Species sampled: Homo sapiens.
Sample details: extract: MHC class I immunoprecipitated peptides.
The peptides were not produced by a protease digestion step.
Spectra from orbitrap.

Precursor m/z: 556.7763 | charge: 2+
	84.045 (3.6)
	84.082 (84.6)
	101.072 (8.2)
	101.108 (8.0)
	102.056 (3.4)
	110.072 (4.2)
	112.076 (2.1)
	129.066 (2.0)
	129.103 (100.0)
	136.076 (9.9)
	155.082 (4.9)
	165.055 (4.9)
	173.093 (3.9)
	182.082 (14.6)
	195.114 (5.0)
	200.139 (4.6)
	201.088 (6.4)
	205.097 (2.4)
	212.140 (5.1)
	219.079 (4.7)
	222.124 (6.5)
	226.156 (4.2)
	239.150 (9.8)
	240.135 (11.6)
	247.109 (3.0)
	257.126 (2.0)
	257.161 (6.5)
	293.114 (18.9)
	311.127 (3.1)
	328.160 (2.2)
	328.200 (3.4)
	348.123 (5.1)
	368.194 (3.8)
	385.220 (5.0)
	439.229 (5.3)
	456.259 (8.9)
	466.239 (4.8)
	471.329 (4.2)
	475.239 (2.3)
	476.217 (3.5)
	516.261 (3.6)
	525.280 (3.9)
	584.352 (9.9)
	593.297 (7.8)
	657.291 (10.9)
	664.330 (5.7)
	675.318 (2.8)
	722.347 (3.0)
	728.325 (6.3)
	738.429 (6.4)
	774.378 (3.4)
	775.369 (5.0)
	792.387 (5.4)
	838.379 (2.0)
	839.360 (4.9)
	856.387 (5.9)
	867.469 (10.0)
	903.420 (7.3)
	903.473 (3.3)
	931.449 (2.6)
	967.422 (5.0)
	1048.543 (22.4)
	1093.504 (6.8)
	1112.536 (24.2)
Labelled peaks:
* 84.05 = imm. E-H2O
* 84.08 = imm. K-NH3
* 101.07 = imm. Q
* 101.11 = a1
* 102.06 = imm. E
* 136.08 = imm. Y
* 182.08 = y1
* 239.15 = b2-H2O
* 240.14 = b2-NH3
* 257.16 = b2
* 293.11 = y2-H2O
* 311.13 = y2
* 328.16 = int QQA
* 328.20 = int QAK
* 348.12 = int M(ox)AE
* 368.19 = b3-NH3
* 385.22 = b3
* 439.23 = b4-NH3
* 456.26 = b4
* 466.24 = b8 2+
* 476.22 = int KM(ox)AE
* 584.35 = b5
* 593.30 = y5-CH4SO
* 657.29 = y5
* 664.33 = y6-CH4SO
* 728.33 = y6
* 738.43 = b7-CH4SO
* 792.39 = y7-CH4SO
* 838.38 = y7-H2O
* 839.36 = y7-NH3
* 856.39 = y7
* 867.47 = b8-CH4SO
* 967.42 = y8-NH3
* 1112.54 = parent
Peptide matches: {"KQQAKM(ox)AEY": "secure"}
Formula: C47H77N13O16S
Calculated monoisotopic mass: 1111.5332 Da
Error: +4.4 ppm
Explained intensity: 58%
Cleavages seen: 6 of 8
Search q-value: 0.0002
Precursor neutral mass: 1111.538 Da
Order not shown by the fragments: K1-Q2, M6-A7